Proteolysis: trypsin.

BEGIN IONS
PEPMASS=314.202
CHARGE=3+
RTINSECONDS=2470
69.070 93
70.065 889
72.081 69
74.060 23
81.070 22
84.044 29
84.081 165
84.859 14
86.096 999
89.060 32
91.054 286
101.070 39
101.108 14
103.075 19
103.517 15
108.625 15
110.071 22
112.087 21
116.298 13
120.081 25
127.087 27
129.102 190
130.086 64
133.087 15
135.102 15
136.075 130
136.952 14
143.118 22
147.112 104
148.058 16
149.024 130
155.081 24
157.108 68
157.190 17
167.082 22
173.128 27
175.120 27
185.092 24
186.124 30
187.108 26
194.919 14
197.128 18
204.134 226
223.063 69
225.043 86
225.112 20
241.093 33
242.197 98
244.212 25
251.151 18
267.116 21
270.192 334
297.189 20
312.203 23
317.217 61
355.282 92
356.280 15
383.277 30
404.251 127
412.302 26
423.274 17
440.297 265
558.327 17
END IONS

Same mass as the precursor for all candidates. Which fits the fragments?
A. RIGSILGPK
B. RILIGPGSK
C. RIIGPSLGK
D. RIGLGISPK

C
b and y ions matched in the spectrum: 3 for A, 5 for B, 10 for C and 5 for D.

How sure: secure
Peaks accounted for: [(70.065, "imm. P"), (74.060, "y1++"), (84.081, "imm. K-NH3"), (86.096, "imm. L/I"), (101.108, "imm. K"), (112.087, "imm. R-NH3"), (127.087, "b2-NH3++"), (129.102, "y1-H2O"), (130.086, "y1-NH3"), (147.112, "y1"), (155.081, "GP internal"), (167.082, "PS-H2O internal"), (185.092, "PS internal"), (186.124, "y2-H2O"), (187.108, "y2-NH3"), (204.134, "y2"), (242.197, "a2"), (251.151, "y5++"), (270.192, "b2"), (317.217, "y3"), (355.282, "a3"), (383.277, "b3"), (404.251, "y4"), (412.302, "a4"), (423.274, "b4-NH3"), (440.297, "b4"), (558.327, "y6")]